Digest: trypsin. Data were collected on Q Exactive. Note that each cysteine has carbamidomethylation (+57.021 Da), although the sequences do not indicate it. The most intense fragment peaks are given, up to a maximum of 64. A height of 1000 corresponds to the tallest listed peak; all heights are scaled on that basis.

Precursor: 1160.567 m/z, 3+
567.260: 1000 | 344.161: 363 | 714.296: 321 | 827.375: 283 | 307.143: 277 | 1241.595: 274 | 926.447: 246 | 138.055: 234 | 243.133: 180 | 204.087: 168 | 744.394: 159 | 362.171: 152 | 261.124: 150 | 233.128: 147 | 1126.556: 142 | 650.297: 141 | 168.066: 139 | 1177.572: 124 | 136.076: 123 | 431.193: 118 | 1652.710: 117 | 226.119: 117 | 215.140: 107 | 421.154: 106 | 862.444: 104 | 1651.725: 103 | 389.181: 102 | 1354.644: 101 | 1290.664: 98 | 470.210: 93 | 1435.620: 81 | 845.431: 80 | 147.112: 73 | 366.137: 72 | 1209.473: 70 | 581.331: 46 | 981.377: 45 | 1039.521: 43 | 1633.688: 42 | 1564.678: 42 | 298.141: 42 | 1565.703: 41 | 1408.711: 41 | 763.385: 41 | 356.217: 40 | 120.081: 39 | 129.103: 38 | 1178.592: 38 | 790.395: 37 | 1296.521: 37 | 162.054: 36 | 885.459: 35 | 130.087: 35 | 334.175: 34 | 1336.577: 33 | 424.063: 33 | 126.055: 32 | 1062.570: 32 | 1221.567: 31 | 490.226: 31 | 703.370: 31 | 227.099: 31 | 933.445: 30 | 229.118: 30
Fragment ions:
- y1, 147.112
- y2, 307.143
- y3, 470.210
- y4, 567.260
- y5, 714.296
- y6, 827.375
- y7, 926.447
- y8, 1039.521
- y9, 1126.556
- y10, 1241.595
- b2, 243.133
- b3, 356.217
- b5, 581.331
- b6, 744.394
- b7, 845.431
- b11, 1221.567
- b12, 1336.577
- b14, 1564.678
- b15, 1651.725
- y1-H2O, 129.103
- y1-NH3, 130.087
- y5-CH4SO, 650.297
- y7-CH4SO, 862.444
- a2, 215.140
- int. PQ, 226.119
- int. VE, 229.118
- int. PY-CO, 233.128
- int. PY, 261.124
- int. PYT-H2O, 344.161
- int. PYT, 362.171
- int. PQY, 389.181
- int. PYC, 421.154
- int. PQYT, 490.226
- immonium Y, 136.076
Candidate: LELPQYTSSDSDVESPYTLIDSLVLM(ox)PYCK
Match confidence: 90%
Mods: oxidation on M26
Calculated monoisotopic mass: 3478.6412 Da
Explained intensity: 72%
Bond coverage: 19 of 29
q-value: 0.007
Precursor neutral mass: 3478.679 Da
Order taken from the database: L1-E2, P4-Q5, S8-S11, V13-E14, P16-I20